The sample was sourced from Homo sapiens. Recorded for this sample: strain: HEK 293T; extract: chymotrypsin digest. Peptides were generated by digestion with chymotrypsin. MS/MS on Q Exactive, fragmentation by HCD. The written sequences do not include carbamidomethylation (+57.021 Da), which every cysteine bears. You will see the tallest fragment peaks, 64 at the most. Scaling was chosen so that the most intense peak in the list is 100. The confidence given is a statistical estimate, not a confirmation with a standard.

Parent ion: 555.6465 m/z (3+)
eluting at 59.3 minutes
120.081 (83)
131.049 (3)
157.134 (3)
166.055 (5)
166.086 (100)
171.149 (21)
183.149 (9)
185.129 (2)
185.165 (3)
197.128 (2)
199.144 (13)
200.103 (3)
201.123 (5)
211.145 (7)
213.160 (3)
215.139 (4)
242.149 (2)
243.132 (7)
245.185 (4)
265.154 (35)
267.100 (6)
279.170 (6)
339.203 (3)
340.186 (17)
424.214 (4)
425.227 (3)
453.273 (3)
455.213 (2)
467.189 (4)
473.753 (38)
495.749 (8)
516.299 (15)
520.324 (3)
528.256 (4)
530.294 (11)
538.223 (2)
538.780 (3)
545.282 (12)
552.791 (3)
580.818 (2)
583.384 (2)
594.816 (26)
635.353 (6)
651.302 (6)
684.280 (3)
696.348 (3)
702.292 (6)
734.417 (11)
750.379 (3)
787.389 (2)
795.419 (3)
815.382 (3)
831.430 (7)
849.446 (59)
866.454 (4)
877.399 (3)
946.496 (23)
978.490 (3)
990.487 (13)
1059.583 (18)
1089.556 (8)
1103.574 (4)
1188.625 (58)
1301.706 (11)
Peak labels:
120.08	Imm-F
157.13	internal IA-CO
166.09	y1
171.15	a2
183.15	internal PI-CO
185.13	internal IA
185.17	internal VI-CO
199.14	b2
211.15	internal PI
213.16	internal VI
215.14	internal IE-CO
243.13	internal IE
265.15	y2
340.19	internal PIE
425.23	b8++
453.27	internal PIEL
455.21	internal DPIE
467.19	internal HDVD
473.75	b9++
520.32	b5
530.29	b10++
594.82	b11++
635.35	b6
734.42	b7
831.43	b8-H2O
849.45	b8
946.50	b9
1059.58	b10
1188.63	b11
1301.71	b12
Call: VVIAHDVDPIELVVF
Assignment confidence: near certain
Alternatives: nothing close
Molecular formula: C79H125N17O22
Error: -0.5 ppm
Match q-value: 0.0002
Protein match: Large ribosomal subunit protein eL8 (RPL7A, P62424)
Location: 155-169
Neutral mass: 1663.918 Da
Stretches of unproven order: I3-H5